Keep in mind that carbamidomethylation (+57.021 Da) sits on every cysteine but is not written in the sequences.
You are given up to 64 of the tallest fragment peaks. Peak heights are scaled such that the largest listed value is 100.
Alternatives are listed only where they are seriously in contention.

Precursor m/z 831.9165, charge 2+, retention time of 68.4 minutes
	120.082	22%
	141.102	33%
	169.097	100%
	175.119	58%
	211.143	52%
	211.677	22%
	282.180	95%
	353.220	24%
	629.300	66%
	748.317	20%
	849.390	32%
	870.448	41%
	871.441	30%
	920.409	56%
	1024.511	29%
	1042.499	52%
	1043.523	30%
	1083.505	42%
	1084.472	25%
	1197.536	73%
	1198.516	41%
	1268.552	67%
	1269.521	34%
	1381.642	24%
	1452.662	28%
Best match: IPALANYATANWSDR
Probability correct: 0.99
Modified residues: none | Monoisotopic mass: 1661.8162 Da | Cleavages seen: 8 of 14 | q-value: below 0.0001 | Protein: Cell wall surface anchor family protein (SP_0463, A0A0H2UNM7) | Protein's organism: Streptococcus pneumoniae | Measured neutral mass: 1661.818 Da | Order not fixed by the main ion series: I1-P2, T9-D14
What each peak is: 141.102 -> internal-PA-CO; 169.097 -> internal-PA; 175.119 -> y1; 211.143 -> b2; 282.180 -> b3; 353.220 -> internal-PALA; 849.390 -> y7; 920.409 -> y8; 1083.505 -> y9; 1197.536 -> y10; 1268.552 -> y11; 1381.642 -> y12; 1452.662 -> y13

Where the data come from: The sample was prepared from Streptococcus pneumoniae TIGR4. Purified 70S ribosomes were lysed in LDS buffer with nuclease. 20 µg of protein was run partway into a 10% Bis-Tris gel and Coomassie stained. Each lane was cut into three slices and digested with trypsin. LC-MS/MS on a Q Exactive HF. Experimental condition: strain: TIGR4; material: purified 70S ribosome; genotype: wild type; extract: in-gel trypsin digest, three gel slices. The sample was digested using trypsin. Mass spectrometer used: Q Exactive HF.